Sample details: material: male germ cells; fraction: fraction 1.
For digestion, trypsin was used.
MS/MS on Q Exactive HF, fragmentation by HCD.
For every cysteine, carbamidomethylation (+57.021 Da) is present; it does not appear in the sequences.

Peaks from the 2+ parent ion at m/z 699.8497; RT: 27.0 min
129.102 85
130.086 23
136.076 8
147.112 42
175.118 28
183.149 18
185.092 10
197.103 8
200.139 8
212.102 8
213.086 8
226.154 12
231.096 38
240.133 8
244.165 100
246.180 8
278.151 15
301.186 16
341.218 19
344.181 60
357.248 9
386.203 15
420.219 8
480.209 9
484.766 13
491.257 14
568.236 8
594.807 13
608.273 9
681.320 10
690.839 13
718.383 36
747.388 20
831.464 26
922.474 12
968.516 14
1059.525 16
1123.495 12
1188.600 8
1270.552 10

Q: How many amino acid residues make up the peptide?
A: Length: 13 residues.

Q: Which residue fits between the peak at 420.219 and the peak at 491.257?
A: The gap equals 71.038 and corresponds to alanine (A), which has a residue mass of 71.037.

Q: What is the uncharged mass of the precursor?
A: 1397.685 Da, calculated as (m/z − 1.00728) × 2.

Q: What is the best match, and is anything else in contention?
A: ETAEHLNLAGTSR
How sure: 99%

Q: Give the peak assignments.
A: 175.118 [y(1)], 213.086 [b(2)-18], 231.096 [b(2)], 341.218 [int(LNL)], 420.219 [y(4)], 484.766 [y(9)(2+)], 491.257 [y(5)], 568.236 [b(5)], 681.320 [b(6)], 690.839 [precursor-18(2+)], 718.383 [y(7)], 831.464 [y(8)], 968.516 [y(9)]
Another precursor seems to contribute: KFEDATVQSDMK [z=2] - 147.112 [y(1)], 278.151 [y(2)], 480.209 [y(4)], 608.273 [y(5)], 1123.495 [y(10)], 1270.552 [y(11)]